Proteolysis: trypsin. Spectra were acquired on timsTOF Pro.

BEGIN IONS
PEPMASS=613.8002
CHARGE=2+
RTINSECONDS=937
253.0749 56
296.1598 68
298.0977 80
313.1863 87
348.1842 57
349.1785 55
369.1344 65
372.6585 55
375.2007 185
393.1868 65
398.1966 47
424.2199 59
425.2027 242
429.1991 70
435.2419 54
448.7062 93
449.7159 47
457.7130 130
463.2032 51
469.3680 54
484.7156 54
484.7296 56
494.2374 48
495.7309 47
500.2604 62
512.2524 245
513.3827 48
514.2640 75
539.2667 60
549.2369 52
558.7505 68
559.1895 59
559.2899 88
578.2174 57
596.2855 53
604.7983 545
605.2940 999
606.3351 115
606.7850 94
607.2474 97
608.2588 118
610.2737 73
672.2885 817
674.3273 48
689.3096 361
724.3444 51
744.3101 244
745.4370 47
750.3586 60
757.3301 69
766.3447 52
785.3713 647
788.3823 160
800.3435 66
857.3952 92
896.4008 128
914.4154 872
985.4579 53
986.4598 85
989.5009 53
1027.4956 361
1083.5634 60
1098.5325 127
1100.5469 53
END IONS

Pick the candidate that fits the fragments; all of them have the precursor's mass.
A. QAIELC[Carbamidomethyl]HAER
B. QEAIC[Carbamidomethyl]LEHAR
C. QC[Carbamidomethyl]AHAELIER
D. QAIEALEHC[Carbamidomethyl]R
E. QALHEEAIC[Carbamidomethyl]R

QAIELC[Carbamidomethyl]HAER (A).

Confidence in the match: secure, 99%
Marked peaks: 375.2007 [y3], 512.2524 [y4], 672.2885 [y5], 785.3713 [y6], 393.1868 [y6^2], 914.4154 [y7], 457.7130 [y7^2], 1027.4956 [y8], 1098.5325 [y9], 313.1863 [b3], 896.4008 [y7-H2O], 448.7062 [y7-H2O^2], 296.1598 [b3-NH3], 424.2199 [b4-H2O], 425.2027 [b4-NH3], 604.7983 [prec-H2O^2], 605.2940 [prec-NH3^2], 298.0977 [int(C[Carbamidomethyl]H)], 369.1344 [int(C[Carbamidomethyl]HA)]